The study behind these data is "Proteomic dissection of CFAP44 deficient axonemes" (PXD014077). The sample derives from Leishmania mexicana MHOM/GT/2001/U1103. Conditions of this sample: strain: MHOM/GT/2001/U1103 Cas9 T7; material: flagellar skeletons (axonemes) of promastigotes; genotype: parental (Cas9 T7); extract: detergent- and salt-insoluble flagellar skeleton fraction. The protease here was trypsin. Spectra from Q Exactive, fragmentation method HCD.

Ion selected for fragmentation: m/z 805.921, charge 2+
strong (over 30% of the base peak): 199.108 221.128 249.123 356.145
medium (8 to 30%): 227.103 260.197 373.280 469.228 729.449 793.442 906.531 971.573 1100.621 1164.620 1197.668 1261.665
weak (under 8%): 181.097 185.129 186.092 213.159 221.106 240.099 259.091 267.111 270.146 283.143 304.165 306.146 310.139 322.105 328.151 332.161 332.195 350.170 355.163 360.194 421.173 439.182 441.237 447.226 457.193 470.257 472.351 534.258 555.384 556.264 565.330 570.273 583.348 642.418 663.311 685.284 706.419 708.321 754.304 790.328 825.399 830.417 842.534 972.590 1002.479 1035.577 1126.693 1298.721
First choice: TFTPEEISSM[+15.9949]VLLK
Match probability: 99%
Elemental formula: C72H119N15O24S | Theoretical neutral mass: 1609.8273 Da | Cleavages seen: 10 of 13 | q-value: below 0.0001 | Protein match: Heat shock 70 kDa protein (LMXM_28_2770, E9B099) | Location: 114-127 | Measured neutral mass: 1609.827 Da | Residues whose order the peaks leave open: T1-F2, S9-M10, L13-K14
Peak labels: 181.097 [int. TP-H2O] | 199.108 [int. TP] | 213.159 [int. VL] | 221.128 [a2] | 227.103 [int. PE] | 249.123 [b2] | 259.091 [int. EE] | 260.197 [y2] | 310.139 [int. TPE-H2O] | 322.105 [int. SSM[+15.9949]] | 328.151 [int. TPE] | 332.161 [b3-H2O] | 350.170 [b3] | 356.145 [int. PEE] | 360.194 [int. M[+15.9949]VL] | 373.280 [y3] | 421.173 [int. SSM[+15.9949]V] | 447.226 [b4] | 457.193 [int. TPEE] | 469.228 [int. PEEI] | 472.351 [y4] | 555.384 [y5-CH4SO] | 556.264 [int. PEEIS] | 642.418 [y6-CH4SO] | 706.419 [y6] | 729.449 [y7-CH4SO] | 793.442 [y7] | 842.534 [y8-CH4SO] | 906.531 [y8] | 971.573 [y9-CH4SO] | 1035.577 [y9] | 1100.621 [y10-CH4SO] | 1164.620 [y10] | 1197.668 [y11-CH4SO] | 1261.665 [y11] | 1298.721 [y12-CH4SO]